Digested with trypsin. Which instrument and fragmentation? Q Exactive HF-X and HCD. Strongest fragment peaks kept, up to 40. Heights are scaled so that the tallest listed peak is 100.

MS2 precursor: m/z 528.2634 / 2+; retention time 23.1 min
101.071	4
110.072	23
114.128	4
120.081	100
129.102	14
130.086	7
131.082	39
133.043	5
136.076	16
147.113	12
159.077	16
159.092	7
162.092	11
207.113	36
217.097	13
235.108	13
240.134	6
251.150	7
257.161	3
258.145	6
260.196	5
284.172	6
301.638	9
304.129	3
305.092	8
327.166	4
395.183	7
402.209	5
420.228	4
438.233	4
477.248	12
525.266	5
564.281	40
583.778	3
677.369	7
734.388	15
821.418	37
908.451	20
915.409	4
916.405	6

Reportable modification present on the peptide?
Yes, it bears carbamidomethylation on C8.

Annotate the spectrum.
120.081,imm F
129.102,y1-H2O+
130.086,y1-NH3+
133.043,imm C(cam)
147.113,y1+
207.113,a2+
217.097,b2-H2O+
235.108,b2+
240.134,internal SGI-H2O
258.145,internal SGI
260.196,y2+
304.129,b3-H2O+
305.092,internal SGC(+57.02)
402.209,y8-H2O++
420.228,y3+
477.248,y4+
564.281,y5+
677.369,y6+
734.388,y7+
821.418,y8+
908.451,y9+

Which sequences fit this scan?
FSSGISGC(+57.02)IK, probability 99%

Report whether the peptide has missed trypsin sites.
It has none.

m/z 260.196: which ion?
Ion y2+ is the peak at m/z 260.196: the last 2 residues (IK), charge 1+.

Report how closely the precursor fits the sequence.
Theoretical m/z = 528.2631, thus error = +0.5 ppm.

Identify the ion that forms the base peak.
m/z 120.081 corresponds to imm F, i.e. the immonium ion of phenylalanine.